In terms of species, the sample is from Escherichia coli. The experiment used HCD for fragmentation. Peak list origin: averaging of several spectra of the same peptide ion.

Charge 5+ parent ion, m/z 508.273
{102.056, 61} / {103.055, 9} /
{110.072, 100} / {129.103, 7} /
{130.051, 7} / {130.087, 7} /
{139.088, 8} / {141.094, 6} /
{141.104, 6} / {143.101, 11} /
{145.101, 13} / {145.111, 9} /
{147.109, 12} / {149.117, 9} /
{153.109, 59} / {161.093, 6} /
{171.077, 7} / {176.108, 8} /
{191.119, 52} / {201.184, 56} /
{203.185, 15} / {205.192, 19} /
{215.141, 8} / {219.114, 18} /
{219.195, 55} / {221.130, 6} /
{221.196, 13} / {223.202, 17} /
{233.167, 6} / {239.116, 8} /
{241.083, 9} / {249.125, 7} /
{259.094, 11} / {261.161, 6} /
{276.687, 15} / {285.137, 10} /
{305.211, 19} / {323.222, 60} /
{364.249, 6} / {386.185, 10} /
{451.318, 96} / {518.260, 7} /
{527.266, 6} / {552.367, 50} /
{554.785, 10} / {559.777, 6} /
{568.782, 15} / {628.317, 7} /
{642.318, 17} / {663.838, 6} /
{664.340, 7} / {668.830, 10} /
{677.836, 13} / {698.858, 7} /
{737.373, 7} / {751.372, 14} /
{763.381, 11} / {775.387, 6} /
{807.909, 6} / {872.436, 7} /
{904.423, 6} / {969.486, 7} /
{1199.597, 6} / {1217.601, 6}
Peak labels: 451.318 -> y1 +K(+304.21); 552.367 -> y2 +T; 276.687 -> y2++; 969.486 -> b6; 1217.601 -> b8 +FT; 677.836 -> b9++ +H; 751.372 -> b10++ +F; 807.909 -> b11++ +L; 872.436 -> b12++ +E; 1199.597 -> b8-H2O; 668.830 -> b9-H2O++; 386.185 -> internal FTH; 527.266 -> internal HFLE; 102.056 -> immonium E; 110.072 -> immonium H; 305.211 -> whole tag
Call: (+304.21)-AFTSEEFTHFLEELTK(+304.21) (0.99)
Formula: C103[13C]14H177N25[15N]2O35; Share of listed intensity explained: 39%; Backbone bonds with an ion: 8 of 15; Source protein: Enolase (eno, P0A6P9); Location: 267-282; Organism: Escherichia coli; Order not shown by the fragments: A1-E6, F7-T8, E13-L14